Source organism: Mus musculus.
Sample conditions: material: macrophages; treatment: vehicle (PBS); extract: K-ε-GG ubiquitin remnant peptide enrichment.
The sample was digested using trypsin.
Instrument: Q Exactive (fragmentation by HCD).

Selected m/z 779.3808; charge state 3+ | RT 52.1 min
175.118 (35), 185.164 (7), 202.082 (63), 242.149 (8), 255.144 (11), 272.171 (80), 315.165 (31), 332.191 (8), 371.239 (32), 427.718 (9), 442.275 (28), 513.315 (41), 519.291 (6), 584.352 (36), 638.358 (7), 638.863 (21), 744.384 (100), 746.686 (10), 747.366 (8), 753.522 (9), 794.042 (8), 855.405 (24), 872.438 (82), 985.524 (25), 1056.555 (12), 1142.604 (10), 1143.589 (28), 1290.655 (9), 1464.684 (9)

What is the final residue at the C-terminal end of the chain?
The residue is arginine (R).

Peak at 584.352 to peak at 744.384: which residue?
The two peaks differ by 160.032; this matches cysteine (C) with carbamidomethylation, residue mass 160.031.

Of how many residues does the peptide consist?
20 amino acid residues.

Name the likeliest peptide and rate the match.
SNLQNC[Carbamidomethyl]SK[GG]FSAIQC[Carbamidomethyl]AAAVPR
ID confidence: 0.99
Could also be: -

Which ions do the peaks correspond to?
744.384 -> y7+; 872.438 -> y8+; 272.171 -> y2+; 202.082 -> b2+; 513.315 -> y5+; 584.352 -> y6+; 175.118 -> y1+; 371.239 -> y3+; 315.165 -> b3+; 1143.589 -> y11+; 442.275 -> y4+; 985.524 -> y9+; 855.405 -> y8-NH3+; 1056.555 -> y10+; 255.144 -> y2-NH3+; 1290.655 -> y12+; 1464.684 -> b12+; 242.149 -> internal LQ

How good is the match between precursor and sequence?
Calculated m/z 779.3793 implies an error of +1.9 ppm.